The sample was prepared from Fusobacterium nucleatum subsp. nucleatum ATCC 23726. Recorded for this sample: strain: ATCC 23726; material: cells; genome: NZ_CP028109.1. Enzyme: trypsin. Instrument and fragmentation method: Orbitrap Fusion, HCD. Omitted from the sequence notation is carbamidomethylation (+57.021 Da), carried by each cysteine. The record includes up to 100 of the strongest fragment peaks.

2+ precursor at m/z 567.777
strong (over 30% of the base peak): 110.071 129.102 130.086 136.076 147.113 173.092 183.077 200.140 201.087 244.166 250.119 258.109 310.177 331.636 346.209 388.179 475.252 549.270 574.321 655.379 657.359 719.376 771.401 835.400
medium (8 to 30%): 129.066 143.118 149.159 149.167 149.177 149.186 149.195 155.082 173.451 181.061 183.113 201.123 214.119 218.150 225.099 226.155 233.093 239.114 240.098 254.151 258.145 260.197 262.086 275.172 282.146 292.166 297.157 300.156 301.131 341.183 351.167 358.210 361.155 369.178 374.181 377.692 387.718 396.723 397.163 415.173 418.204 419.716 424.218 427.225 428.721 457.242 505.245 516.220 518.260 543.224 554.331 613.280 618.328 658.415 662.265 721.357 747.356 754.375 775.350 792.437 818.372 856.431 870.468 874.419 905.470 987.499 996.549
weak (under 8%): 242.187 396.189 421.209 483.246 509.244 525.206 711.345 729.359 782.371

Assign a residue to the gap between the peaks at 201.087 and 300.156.
Observed 99.069, residue mass 99.068, matched to valine (V).

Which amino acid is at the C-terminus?
Lysine, written K.

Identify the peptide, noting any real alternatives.
EAVNM(+15.99)VEAGAK
Match confidence: 0.99
Other contenders: none

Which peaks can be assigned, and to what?
129.102 [y1-H2O], 130.086 [y1-NH3], 147.113 [y1], 173.092 [a2], 183.077 [b2-H2O], 200.140 [y2-H2O], 201.087 [b2], 201.123 [y2-NH3], 218.150 [y2], 240.098 [int EAG-H2O], 258.109 [int EAG], 258.145 [y3-NH3], 275.172 [y3], 282.146 [b3-H2O], 300.156 [b3], 346.209 [y4], 361.155 [int VNM(+15.99)], 396.189 [b4-H2O], 418.204 [y8(2+)], 457.242 [y5-H2O], 475.252 [y5], 543.224 [b5-H2O], 574.321 [y6], 657.359 [y7-CH4SO], 721.357 [y7], 771.401 [y8-CH4SO], 818.372 [y8-NH3], 835.400 [y8], 870.468 [y9-CH4SO], 987.499 [y10-H2O]
Looks chimeric with: NYHTLM(+15.99)NPK (2+), giving 244.166 [y2], 358.210 [y3], 415.173 [b3], 505.245 [y4], 516.220 [b4], 618.328 [y5], 719.376 [y6], 856.431 [y7]